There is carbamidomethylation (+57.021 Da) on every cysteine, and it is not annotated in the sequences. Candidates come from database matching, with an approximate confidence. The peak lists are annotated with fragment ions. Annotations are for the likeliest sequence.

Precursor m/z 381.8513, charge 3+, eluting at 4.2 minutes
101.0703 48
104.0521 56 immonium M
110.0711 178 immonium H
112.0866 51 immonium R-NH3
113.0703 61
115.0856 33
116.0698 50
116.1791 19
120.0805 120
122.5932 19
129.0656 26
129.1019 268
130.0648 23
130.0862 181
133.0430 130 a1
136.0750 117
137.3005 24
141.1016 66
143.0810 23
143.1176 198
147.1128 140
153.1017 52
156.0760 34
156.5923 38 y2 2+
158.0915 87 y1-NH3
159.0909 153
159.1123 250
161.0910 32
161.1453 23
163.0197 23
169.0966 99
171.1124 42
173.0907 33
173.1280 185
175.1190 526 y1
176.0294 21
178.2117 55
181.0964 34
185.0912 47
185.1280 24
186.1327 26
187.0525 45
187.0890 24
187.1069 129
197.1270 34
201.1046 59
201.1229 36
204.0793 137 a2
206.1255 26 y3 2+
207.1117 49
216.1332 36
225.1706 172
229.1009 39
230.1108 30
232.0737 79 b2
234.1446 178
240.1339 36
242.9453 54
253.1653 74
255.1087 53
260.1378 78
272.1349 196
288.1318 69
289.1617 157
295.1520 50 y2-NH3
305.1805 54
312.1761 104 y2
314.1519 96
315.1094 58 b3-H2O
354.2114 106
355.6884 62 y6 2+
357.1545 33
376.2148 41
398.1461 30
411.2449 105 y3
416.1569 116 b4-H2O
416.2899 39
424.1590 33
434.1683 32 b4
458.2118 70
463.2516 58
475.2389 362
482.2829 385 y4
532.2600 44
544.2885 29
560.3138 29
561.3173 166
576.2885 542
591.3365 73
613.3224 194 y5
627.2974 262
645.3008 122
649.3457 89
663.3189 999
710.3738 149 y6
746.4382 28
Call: CATTPMAVHR (0.99)
PTMs: only the fixed ones; Theoretical neutral mass: 1142.5325 Da; Error: -0.4 ppm; Share of listed intensity explained: 26%; Order not shown by the fragments: C1-A2

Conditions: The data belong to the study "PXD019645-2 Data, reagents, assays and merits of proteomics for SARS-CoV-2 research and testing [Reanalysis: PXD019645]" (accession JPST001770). The protease here was trypsin. Instrument of acquisition: Orbitrap Fusion Lumos.